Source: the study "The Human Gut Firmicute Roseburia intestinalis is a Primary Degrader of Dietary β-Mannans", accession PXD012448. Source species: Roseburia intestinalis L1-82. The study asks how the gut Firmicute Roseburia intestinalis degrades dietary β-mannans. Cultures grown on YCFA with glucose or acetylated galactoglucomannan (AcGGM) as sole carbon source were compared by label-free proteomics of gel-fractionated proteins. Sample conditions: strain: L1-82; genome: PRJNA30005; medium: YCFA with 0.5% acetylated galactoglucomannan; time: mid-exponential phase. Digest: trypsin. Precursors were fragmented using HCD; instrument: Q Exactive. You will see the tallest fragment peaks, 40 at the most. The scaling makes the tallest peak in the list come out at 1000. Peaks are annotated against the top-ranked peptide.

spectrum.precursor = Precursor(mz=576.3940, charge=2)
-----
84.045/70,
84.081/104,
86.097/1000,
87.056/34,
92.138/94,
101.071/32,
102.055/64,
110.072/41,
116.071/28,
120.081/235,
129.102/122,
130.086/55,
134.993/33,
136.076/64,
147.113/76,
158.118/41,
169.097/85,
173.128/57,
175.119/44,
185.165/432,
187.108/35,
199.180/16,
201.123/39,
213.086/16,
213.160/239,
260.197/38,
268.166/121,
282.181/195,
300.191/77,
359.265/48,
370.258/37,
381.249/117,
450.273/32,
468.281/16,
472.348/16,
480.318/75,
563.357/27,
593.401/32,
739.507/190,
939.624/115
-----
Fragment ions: 147.11 is y1 | 260.20 is y2 | 359.27 is y3 | 472.35 is y4 | 739.51 is y7 | 370.26 is y7²⁺ | 939.62 is y9 | 213.16 is b2 | 300.19 is b3 | 129.10 is y1-H2O | 130.09 is y1-NH3 | 282.18 is b3-H2O | 563.36 is b6-H2O | 185.17 is a2 | 169.10 is internal PA | 173.13 is internal SI-CO | 187.11 is internal VS | 201.12 is internal SI | 268.17 is internal PAV | 381.25 is internal IPAV | 480.32 is internal PAVIV | 593.40 is internal PAVIVL | 84.08 is Imm-K-NH3 | 86.10 is Imm-L/I
Proposed peptides:
#1 IVSIPAVIVLK [0.99]
Elemental formula: C56H102N12O13; Monoisotopic mass: 1150.7689 Da; Bond coverage: 7 of 10; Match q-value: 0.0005; Neutral mass: 1150.773 Da